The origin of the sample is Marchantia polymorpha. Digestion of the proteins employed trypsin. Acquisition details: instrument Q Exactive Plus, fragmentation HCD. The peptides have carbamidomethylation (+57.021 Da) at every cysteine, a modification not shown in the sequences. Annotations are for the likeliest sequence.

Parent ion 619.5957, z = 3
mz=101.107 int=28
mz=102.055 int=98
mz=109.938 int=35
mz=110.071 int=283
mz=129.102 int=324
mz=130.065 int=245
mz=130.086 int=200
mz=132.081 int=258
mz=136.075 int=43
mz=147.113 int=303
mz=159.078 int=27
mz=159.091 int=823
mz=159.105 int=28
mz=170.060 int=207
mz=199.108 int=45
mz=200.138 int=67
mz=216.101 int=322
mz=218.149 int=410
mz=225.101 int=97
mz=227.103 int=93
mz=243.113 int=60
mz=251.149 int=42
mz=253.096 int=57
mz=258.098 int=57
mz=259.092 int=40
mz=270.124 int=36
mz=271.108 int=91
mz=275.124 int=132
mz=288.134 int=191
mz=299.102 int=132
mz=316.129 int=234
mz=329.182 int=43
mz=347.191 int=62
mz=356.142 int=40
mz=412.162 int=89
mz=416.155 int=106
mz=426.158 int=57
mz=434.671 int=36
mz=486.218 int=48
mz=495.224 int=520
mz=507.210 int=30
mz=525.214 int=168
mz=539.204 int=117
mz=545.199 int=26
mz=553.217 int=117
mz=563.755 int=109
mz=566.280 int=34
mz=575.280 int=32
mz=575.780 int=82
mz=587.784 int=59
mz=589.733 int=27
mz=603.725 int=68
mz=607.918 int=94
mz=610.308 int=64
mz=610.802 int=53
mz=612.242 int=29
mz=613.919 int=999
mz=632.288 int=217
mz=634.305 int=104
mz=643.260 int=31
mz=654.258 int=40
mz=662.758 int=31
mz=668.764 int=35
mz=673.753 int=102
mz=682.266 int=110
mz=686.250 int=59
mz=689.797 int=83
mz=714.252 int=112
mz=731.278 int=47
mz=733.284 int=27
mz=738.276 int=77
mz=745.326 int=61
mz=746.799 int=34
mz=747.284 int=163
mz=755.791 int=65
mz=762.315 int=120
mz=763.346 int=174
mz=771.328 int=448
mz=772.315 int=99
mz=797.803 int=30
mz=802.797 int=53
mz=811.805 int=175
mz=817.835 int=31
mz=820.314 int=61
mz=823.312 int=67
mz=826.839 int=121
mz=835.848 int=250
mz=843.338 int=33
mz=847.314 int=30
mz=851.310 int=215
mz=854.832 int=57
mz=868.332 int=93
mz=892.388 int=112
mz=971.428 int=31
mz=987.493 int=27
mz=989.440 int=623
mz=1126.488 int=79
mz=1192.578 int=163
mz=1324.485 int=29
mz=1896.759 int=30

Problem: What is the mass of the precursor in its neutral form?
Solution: By the relation M = (m/z − 1.00728) × 3, M is 1855.765 Da.

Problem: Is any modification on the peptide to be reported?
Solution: The answer is no.

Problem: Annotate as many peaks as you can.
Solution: 147.113 y1; 218.149 y2; 347.191 y3; 634.305 y6; 763.346 y7; 892.388 y8; 989.440 y9; 495.224 y9^2; 563.755 y10^2; 632.288 y11^2; 689.797 y12^2; 771.328 y13^2; 835.848 y14^2; 316.129 b2; 731.278 b5; 868.332 b6; 434.671 b6^2; 612.242 b9^2; 755.791 b12^2; 820.314 b13^2; 129.102 y1-H2O; 130.086 y1-NH3; 200.138 y2-H2O; 329.182 y3-H2O; 971.428 y9-H2O; 486.218 y9-H2O^2; 762.315 y13-H2O^2; 826.839 y14-H2O^2; 682.266 b11-H2O^2; 288.134 a2; 613.919 p-NH3^3; 159.078 GT internal; 199.108 PE-CO internal; 227.103 PE internal; 259.092 EE internal; 275.124 HH internal; 356.142 PEE internal; 416.155 YDH internal; 545.199 EYDH internal; 553.217 YDHH internal; 643.260 PEEGTE internal; 101.107 immonium K; 102.055 immonium E; 110.071 immonium H; 136.075 immonium Y; 159.091 immonium W

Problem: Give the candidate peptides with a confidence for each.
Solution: WEYDHHPEEGTEEAK 99%

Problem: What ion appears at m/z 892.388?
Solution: Ion: y8. m/z: 892.388. Corresponds to the last 8 residues (EEGTEEAK), charge 1+.